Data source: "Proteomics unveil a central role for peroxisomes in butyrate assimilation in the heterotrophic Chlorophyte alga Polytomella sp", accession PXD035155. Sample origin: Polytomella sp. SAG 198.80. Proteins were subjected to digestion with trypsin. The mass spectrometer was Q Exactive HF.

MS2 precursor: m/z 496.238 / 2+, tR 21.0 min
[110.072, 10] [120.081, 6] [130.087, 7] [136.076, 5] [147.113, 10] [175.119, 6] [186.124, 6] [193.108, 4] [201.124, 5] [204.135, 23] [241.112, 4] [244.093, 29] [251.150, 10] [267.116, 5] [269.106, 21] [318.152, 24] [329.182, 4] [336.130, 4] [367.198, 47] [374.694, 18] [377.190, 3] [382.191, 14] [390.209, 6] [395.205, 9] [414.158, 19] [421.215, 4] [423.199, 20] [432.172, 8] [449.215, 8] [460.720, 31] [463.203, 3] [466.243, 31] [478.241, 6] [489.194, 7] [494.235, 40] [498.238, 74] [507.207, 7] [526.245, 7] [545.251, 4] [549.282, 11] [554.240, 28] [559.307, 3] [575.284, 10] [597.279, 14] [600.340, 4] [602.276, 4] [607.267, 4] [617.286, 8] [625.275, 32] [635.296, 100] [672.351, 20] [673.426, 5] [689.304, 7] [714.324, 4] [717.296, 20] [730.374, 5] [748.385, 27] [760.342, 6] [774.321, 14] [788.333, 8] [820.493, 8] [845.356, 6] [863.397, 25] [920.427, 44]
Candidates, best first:
  AGDLHMYGK	0.99
Mods: none
Elemental formula: C43H66N12O13S
Intensity explained: 73%
Bonds covered: 8 of 8
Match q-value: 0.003
Source protein: methylmalonate-semialdehyde dehydrogenase (CoA acylating) (PPAR00522_LOCUS416, A0A7S0UIT6)
Observed mass: 990.461 Da
Marked peaks:
imm(H): 110.07
y1-NH3: 130.09
imm(Y): 136.08
y1: 147.11
y2-H2O: 186.12
y2: 204.14
y4-NH3++: 241.11
b3: 244.09
internal LH: 251.15
internal HM: 269.11
y5++: 318.15
y3: 367.20
y6++: 374.69
internal LHM: 382.19
y7-H2O++: 423.20
internal HMY: 432.17
y8++: 460.72
a5: 466.24
internal HMYG: 489.19
b5: 494.24
y4: 498.24
internal LHMY: 545.25
a6: 597.28
b6-H2O: 607.27
b6: 625.28
y5: 635.30
y6: 748.39
a7: 760.34
b7: 788.33
b8: 845.36
y7: 863.40
y8: 920.43